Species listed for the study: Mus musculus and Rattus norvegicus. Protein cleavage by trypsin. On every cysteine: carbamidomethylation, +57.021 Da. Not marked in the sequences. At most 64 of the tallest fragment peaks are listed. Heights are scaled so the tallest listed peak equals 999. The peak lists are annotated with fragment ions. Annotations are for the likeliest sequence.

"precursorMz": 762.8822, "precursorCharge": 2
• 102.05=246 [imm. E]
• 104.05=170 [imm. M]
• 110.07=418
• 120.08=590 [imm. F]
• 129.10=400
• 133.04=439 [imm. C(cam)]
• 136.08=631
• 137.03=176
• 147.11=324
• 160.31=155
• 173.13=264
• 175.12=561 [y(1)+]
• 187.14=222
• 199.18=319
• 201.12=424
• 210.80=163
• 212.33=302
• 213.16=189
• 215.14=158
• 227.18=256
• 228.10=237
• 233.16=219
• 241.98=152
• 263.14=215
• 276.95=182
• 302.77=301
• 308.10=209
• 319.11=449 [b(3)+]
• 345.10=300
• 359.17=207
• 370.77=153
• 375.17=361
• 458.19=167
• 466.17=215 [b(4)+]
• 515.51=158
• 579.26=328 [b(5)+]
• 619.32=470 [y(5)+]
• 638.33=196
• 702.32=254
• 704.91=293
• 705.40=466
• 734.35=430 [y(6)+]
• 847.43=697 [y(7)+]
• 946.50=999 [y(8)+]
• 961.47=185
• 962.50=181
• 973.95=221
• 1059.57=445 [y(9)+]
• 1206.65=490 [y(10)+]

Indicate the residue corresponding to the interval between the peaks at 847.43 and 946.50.
The difference is 99.07, which corresponds to valine (V), residue mass 99.07.

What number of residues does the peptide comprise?
It contains 13 residues.

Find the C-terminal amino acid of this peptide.
Arginine (R)

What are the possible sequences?
TGCFIVIDAMLER (confident, 99%)

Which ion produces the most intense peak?
That's y(8)+ at m/z 946.50, in other words the last 8 residues (VIDAMLER), charge 1+.

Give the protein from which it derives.
Receptor-type tyrosine-protein phosphatase S (Ptprs, B0V2N1, Mus musculus), residues 1555 to 1567; it is shared, with other genes numbering 10.

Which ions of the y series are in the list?
y1, y5, y6, y7, y8, y9 and y10.